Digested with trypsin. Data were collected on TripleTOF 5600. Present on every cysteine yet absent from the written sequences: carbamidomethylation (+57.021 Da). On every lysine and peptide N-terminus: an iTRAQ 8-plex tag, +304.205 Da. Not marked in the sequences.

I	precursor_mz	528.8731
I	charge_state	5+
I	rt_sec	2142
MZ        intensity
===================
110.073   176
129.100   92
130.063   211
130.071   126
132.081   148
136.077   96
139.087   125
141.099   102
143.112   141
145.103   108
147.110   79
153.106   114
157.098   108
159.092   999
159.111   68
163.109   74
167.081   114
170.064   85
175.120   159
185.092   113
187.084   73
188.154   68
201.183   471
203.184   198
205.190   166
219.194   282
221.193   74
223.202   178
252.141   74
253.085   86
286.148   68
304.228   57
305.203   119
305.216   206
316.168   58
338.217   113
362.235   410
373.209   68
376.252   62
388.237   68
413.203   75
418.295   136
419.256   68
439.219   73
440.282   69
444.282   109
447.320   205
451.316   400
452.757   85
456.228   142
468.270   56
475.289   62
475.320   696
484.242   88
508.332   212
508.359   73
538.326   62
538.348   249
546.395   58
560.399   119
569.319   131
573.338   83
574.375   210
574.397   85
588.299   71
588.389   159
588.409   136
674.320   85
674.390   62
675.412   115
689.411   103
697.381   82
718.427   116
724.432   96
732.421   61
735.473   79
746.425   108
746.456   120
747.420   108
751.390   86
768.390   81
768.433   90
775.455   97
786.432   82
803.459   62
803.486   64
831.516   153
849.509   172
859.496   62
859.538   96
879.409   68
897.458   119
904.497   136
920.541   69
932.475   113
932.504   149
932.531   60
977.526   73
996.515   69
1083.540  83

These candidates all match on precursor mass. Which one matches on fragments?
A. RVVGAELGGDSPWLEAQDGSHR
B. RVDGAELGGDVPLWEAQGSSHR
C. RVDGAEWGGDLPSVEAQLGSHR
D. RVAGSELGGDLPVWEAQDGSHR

Best fit: C
The matched b and y ions number 2 for A, 6 for B, 13 for C and 4 for D.

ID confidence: 99%
Peak annotations: 110.073 -> imm H, 159.092 -> imm W, 175.120 -> y1, 413.203 -> internal-DLPS, 456.228 -> y4, 569.319 -> y5, 588.299 -> b8++, 674.320 -> b10++, 675.412 -> b3, 697.381 -> y6, 732.421 -> b4, 751.390 -> y7-NH3, 786.432 -> b5-NH3, 803.459 -> b5, 897.458 -> y8, 932.504 -> b6, 996.515 -> y9, 1083.540 -> y10